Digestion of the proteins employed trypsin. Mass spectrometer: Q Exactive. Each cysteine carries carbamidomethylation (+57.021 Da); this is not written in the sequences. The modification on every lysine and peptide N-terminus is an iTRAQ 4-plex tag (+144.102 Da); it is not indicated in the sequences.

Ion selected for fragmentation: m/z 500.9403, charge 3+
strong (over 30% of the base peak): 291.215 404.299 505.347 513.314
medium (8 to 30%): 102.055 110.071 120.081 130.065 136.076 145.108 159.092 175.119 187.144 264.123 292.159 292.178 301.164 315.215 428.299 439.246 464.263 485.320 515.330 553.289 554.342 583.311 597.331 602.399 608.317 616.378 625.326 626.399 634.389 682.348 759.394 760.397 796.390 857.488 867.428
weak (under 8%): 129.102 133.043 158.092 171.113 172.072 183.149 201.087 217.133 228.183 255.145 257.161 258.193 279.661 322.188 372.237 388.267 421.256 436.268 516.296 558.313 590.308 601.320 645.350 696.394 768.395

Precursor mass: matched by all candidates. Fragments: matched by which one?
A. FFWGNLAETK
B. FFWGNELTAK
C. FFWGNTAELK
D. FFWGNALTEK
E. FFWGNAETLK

E. A count of matched b and y ions gives 6 for A, 6 for B, 7 for C, 8 for D and 10 for E.

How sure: 0.99
Fragment matches: [(102.06, "imm(E)"), (120.08, "imm(F)"), (145.11, "tag ion"), (159.09, "imm(W)"), (172.07, "internal-GN"), (201.09, "internal-AE"), (291.22, "y1"), (292.18, "b1"), (404.30, "y2"), (439.25, "b2"), (505.35, "y3"), (597.33, "a3"), (616.38, "y4-18"), (625.33, "b3"), (634.39, "y4"), (682.35, "b4"), (768.40, "a5"), (796.39, "b5"), (867.43, "b6")]